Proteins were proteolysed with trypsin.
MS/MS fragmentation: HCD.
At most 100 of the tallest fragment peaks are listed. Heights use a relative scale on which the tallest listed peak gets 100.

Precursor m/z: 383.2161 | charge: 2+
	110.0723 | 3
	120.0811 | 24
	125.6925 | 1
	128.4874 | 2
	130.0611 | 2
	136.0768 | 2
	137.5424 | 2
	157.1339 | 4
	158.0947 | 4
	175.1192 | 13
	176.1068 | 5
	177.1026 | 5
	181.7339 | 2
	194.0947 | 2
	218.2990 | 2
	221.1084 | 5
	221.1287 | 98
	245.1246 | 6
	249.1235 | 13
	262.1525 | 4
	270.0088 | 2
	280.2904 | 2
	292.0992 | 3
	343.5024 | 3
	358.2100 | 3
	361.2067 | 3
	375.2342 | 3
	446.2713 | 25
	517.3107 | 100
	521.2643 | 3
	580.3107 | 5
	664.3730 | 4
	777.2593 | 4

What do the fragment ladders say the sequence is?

The precursor has m/z 383.2161 and charge 2+, which gives a neutral mass of 764.418 Da.

y-ion ladder, read starting at the C-terminus, from H2O plus a proton (19.018):
y1 175.1192: +156.1014 = R
y2 262.1525: +87.0333 = S
y3 375.2342: +113.0817 = L/I
y4 446.2713: +71.0371 = A
y5 517.3107: +71.0394 = A
y6 664.3730: +147.0623 = F
From the final y ion to the whole peptide (MH+): 101.05 = T

With a calculated mass of 764.418 Da, TFAALSR is the matched peptide. Caveat: nothing in these steps tells L from I.

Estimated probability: 99%
Matched peaks: imm. F (120.0811); y1-NH3 (158.0947); y1 (175.1192); a2 (221.1287); y2-NH3 (245.1246); b2 (249.1235); y2 (262.1525); y3-NH3 (358.2100); y3 (375.2342); y4 (446.2713); y5 (517.3107); y6 (664.3730)